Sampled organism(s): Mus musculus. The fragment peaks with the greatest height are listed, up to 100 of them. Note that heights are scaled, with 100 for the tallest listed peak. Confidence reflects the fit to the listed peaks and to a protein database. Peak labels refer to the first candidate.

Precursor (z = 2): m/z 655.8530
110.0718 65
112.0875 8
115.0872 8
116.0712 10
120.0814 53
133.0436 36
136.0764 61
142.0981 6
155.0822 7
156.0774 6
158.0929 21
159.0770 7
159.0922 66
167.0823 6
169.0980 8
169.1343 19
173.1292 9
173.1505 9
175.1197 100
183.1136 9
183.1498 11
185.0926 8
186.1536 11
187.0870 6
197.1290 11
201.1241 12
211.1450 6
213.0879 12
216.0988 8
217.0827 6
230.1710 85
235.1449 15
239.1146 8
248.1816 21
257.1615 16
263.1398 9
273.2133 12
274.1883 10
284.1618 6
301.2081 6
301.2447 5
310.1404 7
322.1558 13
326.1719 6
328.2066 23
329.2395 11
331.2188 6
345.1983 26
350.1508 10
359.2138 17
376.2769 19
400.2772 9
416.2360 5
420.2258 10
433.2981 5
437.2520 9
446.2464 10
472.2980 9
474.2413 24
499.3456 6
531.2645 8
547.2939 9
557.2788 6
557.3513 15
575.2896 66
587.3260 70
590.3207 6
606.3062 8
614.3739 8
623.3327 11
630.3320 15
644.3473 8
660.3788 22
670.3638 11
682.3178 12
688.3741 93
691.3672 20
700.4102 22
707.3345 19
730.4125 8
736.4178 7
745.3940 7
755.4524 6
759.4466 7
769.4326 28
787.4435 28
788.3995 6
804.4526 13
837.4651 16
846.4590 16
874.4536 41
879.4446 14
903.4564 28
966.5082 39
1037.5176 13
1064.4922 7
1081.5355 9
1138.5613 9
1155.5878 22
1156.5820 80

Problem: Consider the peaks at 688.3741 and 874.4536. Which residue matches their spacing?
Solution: Observed 186.0795, residue mass 186.0793, matched to tryptophan (W).

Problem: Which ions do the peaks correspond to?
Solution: 175.1197 y_1+ | 274.1883 y_2+ | 437.2520 y_3+ | 623.3327 y_4+ | 736.4178 y_5+ | 837.4651 y_6+ | 966.5082 y_7+ | 345.1983 b_1+ | 474.2413 b_2+ | 575.2896 b_3+ | 688.3741 b_4+ | 874.4536 b_5+ | 1037.5176 b_6+ | 158.0929 y_1-NH3+ | 257.1615 y_2-NH3+ | 420.2258 y_3-NH3+ | 606.3062 y_4-NH3+ | 557.2788 b_3-H2O+ | 670.3638 b_4-H2O+ | 446.2464 a_2+ | 547.2939 a_3+ | 660.3788 a_4+ | 846.4590 a_5+ | 112.0875 immonium R-NH3 | 136.0764 immonium Y | 159.0922 immonium W | 230.1710 whole tag

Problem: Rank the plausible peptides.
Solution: [+229.1629]-N[+0.9840]ETIWYVR (almost certain, 99%)

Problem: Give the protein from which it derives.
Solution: V-type proton ATPase subunit e 2 (Atp6v0e2, Q91XE7), residues 70 to 77.